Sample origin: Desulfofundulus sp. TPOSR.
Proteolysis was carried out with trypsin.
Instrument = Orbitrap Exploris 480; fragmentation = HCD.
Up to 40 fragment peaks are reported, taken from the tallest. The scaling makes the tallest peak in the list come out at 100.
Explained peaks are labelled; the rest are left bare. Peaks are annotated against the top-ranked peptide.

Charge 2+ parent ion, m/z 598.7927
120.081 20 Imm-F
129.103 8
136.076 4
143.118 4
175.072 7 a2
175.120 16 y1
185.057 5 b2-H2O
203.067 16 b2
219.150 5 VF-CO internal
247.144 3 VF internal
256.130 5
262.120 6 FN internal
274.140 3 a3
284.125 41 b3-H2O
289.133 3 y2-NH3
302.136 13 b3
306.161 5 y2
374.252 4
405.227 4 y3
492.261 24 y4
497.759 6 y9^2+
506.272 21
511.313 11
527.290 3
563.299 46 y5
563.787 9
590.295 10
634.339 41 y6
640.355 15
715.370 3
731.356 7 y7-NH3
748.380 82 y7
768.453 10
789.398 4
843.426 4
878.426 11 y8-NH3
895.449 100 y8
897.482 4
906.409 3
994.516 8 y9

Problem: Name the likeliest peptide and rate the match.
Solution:
* DSVFNAASVMR (confidence 99%)

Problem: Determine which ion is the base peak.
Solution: The peak at m/z 895.449 belongs to y8, i.e. the last 8 residues (FNAASVMR), charge 1+.

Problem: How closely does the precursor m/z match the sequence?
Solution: Compared with the calculated m/z (598.7901), the error amounts to +4.4 ppm.

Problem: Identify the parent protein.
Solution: endopeptidase La (SAMN02745219_00817, A0A1M6D3Z8, Desulfofundulus thermosubterraneus), residues 511 to 521.

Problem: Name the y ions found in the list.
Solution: y1, y2, y3, y4, y5, y6, y7, y8 and y9.